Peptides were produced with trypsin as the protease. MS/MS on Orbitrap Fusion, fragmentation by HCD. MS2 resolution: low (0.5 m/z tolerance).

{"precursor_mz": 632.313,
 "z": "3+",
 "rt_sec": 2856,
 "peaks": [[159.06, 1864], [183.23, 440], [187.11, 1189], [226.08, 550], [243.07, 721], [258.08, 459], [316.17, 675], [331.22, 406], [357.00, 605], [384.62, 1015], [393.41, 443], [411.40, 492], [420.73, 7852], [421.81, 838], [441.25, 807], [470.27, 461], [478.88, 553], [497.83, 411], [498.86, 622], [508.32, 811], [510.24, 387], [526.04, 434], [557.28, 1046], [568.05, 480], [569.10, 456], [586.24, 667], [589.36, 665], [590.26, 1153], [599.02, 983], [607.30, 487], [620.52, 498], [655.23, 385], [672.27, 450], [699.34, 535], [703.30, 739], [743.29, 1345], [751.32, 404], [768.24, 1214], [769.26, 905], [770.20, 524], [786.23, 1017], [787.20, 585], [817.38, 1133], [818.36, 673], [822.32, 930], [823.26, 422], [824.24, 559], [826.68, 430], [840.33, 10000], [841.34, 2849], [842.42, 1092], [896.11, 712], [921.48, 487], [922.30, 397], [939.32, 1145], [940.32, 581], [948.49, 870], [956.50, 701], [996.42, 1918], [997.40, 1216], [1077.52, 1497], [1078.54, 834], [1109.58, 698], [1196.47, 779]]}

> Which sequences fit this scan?
NQDNNLSIGVPADHSVSK
Estimated confidence: secure

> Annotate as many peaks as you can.
y5 = 557.28, y6 = 672.27, y7 = 743.29, y8 = 840.33, y8²⁺ = 420.73, y9 = 939.32, y10 = 996.42, y10²⁺ = 498.86, y11 = 1109.58, y12 = 1196.47, y12²⁺ = 599.02, b2 = 243.07, b5 = 586.24, b6 = 699.34, b7 = 786.23, b9 = 956.50, b9²⁺ = 478.88, y3-NH3 = 316.17, y14-H2O²⁺ = 703.30, b2-NH3 = 226.08, b7-H2O = 768.24, y12-NH3²⁺ or y12-H2O²⁺ = 590.26, y8-H2O or b16-H2O²⁺ = 822.32, b7+i = 787.20, y8+i = 841.34, y9+i = 940.32, y10+i = 997.40

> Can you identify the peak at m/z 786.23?
You are looking at b7 at m/z 786.23, which corresponds to the first 7 residues (NQDNNLS), charge 1+.

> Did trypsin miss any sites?
None present.